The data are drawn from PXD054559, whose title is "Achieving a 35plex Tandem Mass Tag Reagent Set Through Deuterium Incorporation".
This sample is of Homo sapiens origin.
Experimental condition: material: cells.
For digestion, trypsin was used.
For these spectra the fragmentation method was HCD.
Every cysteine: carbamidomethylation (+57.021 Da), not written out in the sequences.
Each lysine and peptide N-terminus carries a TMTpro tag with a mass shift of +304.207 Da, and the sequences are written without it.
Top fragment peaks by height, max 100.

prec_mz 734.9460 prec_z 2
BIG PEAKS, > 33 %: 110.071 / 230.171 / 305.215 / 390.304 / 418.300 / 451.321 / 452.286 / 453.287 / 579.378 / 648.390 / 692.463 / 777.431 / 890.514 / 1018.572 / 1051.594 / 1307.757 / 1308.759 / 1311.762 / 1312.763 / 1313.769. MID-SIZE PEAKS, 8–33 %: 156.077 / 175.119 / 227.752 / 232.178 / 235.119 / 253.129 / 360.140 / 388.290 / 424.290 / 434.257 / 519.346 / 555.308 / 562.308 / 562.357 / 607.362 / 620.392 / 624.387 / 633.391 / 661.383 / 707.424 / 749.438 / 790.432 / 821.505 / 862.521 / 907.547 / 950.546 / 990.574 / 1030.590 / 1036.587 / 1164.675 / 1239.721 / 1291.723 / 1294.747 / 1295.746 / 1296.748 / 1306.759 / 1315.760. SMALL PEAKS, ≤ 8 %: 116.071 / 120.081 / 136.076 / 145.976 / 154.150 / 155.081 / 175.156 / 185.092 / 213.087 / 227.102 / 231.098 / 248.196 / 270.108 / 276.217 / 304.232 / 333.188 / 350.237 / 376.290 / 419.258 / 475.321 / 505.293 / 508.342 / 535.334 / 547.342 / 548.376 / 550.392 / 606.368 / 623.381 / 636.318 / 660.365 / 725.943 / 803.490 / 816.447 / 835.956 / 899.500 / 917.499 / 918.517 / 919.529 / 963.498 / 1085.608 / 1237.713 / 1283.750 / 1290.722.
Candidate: LTEELQK
P(correct): 50%
Alternatives: ITEELQK - 50%
I/L variants: identical fragment masses.
Precursor neutral mass: 1467.877 Da
Fragment annotation, assuming the first:
- 305.215: intact tag
- 360.140: int TEE
- 390.304: a1
- 418.300: b1
- 451.321: y1
- 519.346: b2
- 562.357: y2-17
- 579.378: y2
- 620.392: a3
- 648.390: b3
- 692.463: y3
- 725.943: parent-18(2+)
- 749.438: a4
- 777.431: b4
- 803.490: y4-18
- 821.505: y4
- 862.521: a5
- 890.514: b5
- 950.546: y5
- 990.574: a6
- 1018.572: b6
- 1051.594: y6